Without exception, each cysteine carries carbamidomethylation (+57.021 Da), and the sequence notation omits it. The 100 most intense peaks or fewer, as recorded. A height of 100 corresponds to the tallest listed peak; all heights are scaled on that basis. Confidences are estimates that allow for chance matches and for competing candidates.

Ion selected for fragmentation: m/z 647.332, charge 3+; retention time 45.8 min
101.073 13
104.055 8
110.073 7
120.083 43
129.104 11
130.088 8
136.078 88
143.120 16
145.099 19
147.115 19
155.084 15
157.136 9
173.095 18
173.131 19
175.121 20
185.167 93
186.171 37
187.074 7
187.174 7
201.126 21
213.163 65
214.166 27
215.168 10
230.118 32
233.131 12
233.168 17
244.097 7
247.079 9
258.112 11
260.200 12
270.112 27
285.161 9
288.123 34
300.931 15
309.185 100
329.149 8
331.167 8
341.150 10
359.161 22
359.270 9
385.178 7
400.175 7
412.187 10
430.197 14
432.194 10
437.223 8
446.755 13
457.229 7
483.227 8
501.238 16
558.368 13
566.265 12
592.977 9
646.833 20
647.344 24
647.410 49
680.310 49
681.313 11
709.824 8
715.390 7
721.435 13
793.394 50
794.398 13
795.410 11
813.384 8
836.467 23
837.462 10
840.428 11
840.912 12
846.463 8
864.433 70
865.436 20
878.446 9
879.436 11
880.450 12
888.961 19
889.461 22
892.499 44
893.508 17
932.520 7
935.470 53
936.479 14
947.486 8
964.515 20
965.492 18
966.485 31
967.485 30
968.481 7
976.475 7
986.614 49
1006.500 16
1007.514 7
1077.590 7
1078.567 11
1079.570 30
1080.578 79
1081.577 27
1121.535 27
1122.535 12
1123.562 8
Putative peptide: YPSYHQSLQDYAQVIK - 0.99
Intensity explained: 18%; Bond coverage: 11 of 15; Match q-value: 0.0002; Neutral mass: 1938.974 Da; Residues the ladder does not order: S3-Y4, H5-S7, A12-Q13
What each peak is:
147.115 → y_1
260.200 → y_2
359.270 → y_3
558.368 → y_5
721.435 → y_6
836.467 → y_7
964.515 → y_8
715.390 → y_12(2+)
840.428 → y_14(2+)
888.961 → y_15(2+)
592.977 → y_15(3+)
432.194 → b_7(2+)
976.475 → b_8
129.104 → y_1-H2O
130.088 → y_1-NH3
947.486 → y_8-NH3
880.450 → y_15-NH3(2+)
233.131 → a_2
101.073 → Imm-Q
110.073 → Imm-H
136.078 → Imm-Y
837.462 → y_7+i
889.461 → y_15(2+)+i

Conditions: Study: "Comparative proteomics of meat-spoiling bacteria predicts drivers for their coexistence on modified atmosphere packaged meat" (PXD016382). Sample conditions: material: bacterial cells; medium: meat simulation medium; time: exponential growth phase. Enzymatic digestion was performed using trypsin. Spectra from Q Exactive HF-X, fragmentation method HCD.